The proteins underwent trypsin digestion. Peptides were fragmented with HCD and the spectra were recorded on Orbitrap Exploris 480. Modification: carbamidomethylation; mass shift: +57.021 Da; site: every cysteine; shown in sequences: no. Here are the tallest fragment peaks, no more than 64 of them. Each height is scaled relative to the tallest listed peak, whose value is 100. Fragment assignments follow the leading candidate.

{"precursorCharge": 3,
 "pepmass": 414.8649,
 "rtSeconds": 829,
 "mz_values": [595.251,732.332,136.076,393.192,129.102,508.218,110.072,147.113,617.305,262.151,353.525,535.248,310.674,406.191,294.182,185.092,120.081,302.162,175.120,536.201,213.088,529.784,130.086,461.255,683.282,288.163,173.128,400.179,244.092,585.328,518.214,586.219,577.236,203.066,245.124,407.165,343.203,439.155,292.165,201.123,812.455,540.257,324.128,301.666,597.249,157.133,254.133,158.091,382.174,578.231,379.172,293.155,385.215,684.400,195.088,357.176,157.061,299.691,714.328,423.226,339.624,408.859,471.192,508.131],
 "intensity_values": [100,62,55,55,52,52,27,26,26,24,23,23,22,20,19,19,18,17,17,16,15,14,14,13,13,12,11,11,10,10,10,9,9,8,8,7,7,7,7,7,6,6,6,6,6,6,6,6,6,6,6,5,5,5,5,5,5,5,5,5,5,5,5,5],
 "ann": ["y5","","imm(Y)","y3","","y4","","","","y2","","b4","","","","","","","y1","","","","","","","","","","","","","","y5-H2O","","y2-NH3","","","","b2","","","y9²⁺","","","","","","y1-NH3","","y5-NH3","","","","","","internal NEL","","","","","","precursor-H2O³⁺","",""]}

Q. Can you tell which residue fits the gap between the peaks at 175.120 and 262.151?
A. A difference of 87.031 is observed; it matches serine (S), residue mass 87.032.

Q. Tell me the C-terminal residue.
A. Arginine (R).

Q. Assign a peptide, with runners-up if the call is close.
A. YKNELSDMSR
Probability correct: 99%

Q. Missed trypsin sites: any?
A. Cleavage did not occur after K2; the total is 1.

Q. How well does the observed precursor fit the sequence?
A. The calculated m/z is 414.8643, so the error is +1.5 ppm.

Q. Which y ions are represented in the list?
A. y1, y2, y3, y4, y5 and y9.

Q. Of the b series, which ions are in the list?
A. b2 and b4.